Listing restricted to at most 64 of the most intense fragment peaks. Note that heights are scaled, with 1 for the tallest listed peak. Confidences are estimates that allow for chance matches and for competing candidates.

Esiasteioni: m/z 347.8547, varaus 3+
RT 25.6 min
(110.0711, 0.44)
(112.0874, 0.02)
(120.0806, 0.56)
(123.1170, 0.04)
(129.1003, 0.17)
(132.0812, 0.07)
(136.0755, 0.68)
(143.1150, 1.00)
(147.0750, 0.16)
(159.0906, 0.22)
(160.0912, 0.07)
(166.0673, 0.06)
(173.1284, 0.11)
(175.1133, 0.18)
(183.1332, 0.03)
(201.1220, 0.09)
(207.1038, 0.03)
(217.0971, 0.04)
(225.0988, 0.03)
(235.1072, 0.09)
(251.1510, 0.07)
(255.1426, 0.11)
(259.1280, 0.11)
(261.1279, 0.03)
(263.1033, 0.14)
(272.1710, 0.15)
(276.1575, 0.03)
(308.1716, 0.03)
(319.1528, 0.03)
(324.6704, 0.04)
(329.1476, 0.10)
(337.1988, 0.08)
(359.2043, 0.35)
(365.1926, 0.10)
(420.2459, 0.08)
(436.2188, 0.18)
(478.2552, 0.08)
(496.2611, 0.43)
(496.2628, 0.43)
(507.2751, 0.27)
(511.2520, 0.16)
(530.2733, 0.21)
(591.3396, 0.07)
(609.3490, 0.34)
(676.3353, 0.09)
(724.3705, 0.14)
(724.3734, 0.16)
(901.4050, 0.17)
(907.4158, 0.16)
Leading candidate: GLFDIHSPR
Assignment confidence: 0.99
Mods: none
Theoretical neutral mass: 1040.5403 Da
Precursor error: +1.9 ppm
Matched intensity: 34%
Precursor neutral mass: 1040.542 Da
Peptide ends: one end was not made by the enzyme
Order taken from the database: G1-L2, P8-R9
Identified fragments: {"120.0806": "imm(F)", "110.0711": "imm(H)", "496.2628": "y4", "359.2043": "y3", "609.3490": "y5", "436.2188": "y7(2+)", "724.3734": "y6", "272.1710": "y2", "255.1426": "y2-17", "478.2552": "y4-18", "591.3396": "y5-18", "112.0874": "imm(R-17)"}

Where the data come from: Proteolysis: trypsin.